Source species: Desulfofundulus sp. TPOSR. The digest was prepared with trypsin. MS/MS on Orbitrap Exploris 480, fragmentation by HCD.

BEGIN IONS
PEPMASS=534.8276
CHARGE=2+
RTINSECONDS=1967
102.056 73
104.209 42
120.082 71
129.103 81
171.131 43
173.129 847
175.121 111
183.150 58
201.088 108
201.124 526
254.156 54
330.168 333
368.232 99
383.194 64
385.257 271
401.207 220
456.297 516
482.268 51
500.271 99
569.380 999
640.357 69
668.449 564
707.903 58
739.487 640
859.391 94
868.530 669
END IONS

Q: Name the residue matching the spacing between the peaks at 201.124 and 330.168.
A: Gap of 129.044 observed, consistent with residue mass 129.043 for glutamate (E).

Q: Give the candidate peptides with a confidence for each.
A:
1. SLEAVLAPLR | 99%

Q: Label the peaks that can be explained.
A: 175.121 = y1, 385.257 = y3, 456.297 = y4, 569.380 = y5, 668.449 = y6, 739.487 = y7, 868.530 = y8, 201.124 = b2, 330.168 = b3, 401.207 = b4, 500.271 = b5, 368.232 = y3-NH3, 383.194 = b4-H2O, 482.268 = b5-H2O, 173.129 = a2, 201.088 = EA internal, 102.056 = immonium E

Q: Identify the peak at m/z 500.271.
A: mz=500.271; ion=b5; description=the first 5 residues (SLEAV), charge 1+

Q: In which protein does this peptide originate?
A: Tryptophan--tRNA ligase (SAMN02745219_01995, A0A1M6HEV4, Desulfofundulus thermosubterraneus), residues 277 to 286.

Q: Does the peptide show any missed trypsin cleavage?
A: None present.

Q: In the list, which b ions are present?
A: b2, b3, b4 and b5.